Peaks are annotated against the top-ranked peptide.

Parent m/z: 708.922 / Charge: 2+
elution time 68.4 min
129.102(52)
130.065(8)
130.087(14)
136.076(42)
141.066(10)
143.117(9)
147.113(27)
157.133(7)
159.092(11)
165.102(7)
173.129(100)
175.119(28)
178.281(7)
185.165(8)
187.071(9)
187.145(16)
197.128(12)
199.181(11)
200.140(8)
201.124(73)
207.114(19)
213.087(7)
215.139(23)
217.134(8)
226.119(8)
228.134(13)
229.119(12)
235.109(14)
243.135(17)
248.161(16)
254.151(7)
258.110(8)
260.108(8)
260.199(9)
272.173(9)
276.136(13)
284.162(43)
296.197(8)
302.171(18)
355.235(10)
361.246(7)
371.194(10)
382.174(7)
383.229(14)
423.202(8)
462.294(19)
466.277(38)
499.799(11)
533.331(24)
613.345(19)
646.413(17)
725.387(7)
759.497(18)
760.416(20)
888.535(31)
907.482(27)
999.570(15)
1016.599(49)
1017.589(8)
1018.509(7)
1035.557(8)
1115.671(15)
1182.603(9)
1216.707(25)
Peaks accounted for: [(129.102, "y1-H2O"), (130.087, "y1-NH3"), (147.113, "y1"), (173.129, "a2"), (187.145, "IT-CO internal"), (197.128, "IT-H2O internal"), (200.140, "VQ-CO internal"), (201.124, "b2"), (215.139, "IT internal"), (228.134, "VQ internal"), (243.135, "EL internal"), (248.161, "y2"), (258.110, "QE internal"), (284.162, "b3-H2O"), (302.171, "b3"), (361.246, "y3"), (371.194, "QEL internal"), (383.229, "b4-H2O"), (462.294, "y4"), (499.799, "y9-H2O^2"), (533.331, "y5"), (646.413, "y6"), (759.497, "y7"), (888.535, "y8"), (999.570, "y9-NH3"), (1016.599, "y9"), (1115.671, "y10"), (1216.707, "y11")]
First choice: SITVQELLATLTK
Reliability: 0.99
Runners-up: none
Chemical formula: C63H113N15O21; Theoretical neutral mass: 1415.8235 Da; Bonds covered: 11 of 12; Precursor neutral mass: 1415.829 Da

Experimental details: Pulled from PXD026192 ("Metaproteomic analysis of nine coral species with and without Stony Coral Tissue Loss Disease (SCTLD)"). Experimental condition: organism: Pseudodiploria clivosa; material: coral nubbin (tissue with skeleton). Protease used: trypsin. Instrument: Orbitrap Fusion Lumos.